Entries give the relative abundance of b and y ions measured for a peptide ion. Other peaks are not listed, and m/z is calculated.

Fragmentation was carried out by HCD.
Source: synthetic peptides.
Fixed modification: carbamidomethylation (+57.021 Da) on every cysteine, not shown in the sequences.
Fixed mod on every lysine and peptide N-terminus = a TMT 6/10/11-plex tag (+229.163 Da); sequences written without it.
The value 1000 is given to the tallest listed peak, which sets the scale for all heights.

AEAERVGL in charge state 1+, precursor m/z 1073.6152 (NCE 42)
301.207: 510 b1+
430.250: 1000 b2+
444.293: 220 y4+
501.287: 480 b3+
573.336: 60 y5+
630.330: 480 b4+
644.373: 260 y6+
786.431: 220 b5+

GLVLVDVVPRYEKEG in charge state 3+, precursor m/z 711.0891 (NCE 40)
287.192: 330 b1+
400.276: 590 b2+
499.344: 710 b3+
554.303: 210 y7++
562.340: 160 y3+
603.838: 50 y8++
612.428: 600 b4+
639.411: 60 b10++
653.372: 870 y9++
691.382: 90 y4+
720.942: 10 b11++
760.420: 40 y11++
785.464: 30 b12++
816.962: 50 y12++
826.524: 1000 b6+
854.446: 160 y5+
866.496: 70 y13++
923.038: 30 y14++
925.592: 170 b7+
1024.660: 70 b8+
1107.600: 80 y7+
1206.668: 30 y8+
1305.736: 50 y9+
1420.763: 60 y10+
1519.832: 40 y11+
1632.916: 30 y12+

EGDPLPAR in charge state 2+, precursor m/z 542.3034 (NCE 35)
175.119: 140 y1+
343.209: 50 y3+
359.213: 40 b1+
416.234: 20 b2+
531.261: 960 b3+
553.346: 1000 y5+
628.314: 20 b4+
725.394: 10 y7+
741.398: 60 b5+
909.488: 10 b7+

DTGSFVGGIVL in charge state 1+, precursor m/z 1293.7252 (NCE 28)
345.197: 120 b1+
446.245: 90 b2+
503.266: 50 b3+
557.366: 10 y6+
590.298: 140 b4+
737.367: 430 b5+
836.435: 850 b6+
893.457: 280 b7+
949.535: 30 y10+
950.478: 380 b8+
1063.562: 1000 b9+
1162.631: 860 b10+

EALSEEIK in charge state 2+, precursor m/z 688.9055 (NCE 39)
359.213: 1000 b1+
376.276: 1000 y1+
430.250: 840 b2+
489.360: 560 y2+
543.334: 520 b3+
618.402: 350 y3+
630.366: 340 b4+
747.445: 240 y4+
759.409: 450 b5+
834.477: 480 y5+
888.451: 640 b6+
947.561: 280 y6+
1001.535: 220 b7+
1018.598: 320 y7+

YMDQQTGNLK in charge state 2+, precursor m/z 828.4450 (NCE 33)
376.276: 440 y1+
393.234: 350 b1+
489.360: 130 y2+
524.274: 200 b2+
603.403: 80 y3+
639.301: 1000 b3+
660.424: 210 y4+
761.472: 260 y5+
767.360: 160 b4+
889.530: 150 y6+
895.418: 190 b5+
996.466: 80 b6+
1017.589: 430 y7+
1053.487: 50 b7+
1132.616: 190 y8+
1167.530: 140 b8+
1263.656: 160 y9+
1280.614: 120 b9+

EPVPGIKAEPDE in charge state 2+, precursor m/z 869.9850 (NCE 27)
359.213: 560 b1+
360.140: 70 y3+
456.266: 40 b2+
555.334: 380 b3+
590.379: 110 b7++
592.822: 100 y9++
625.897: 110 b8++
690.419: 1000 b9++
738.945: 40 b10++
796.458: 690 b11++
822.492: 60 b6+
917.478: 90 y6+
1030.562: 40 y7+
1087.583: 30 y8+
1184.636: 630 y9+
1250.787: 30 b8+
1283.704: 30 y10+
1379.830: 60 b9+
1380.757: 640 y11+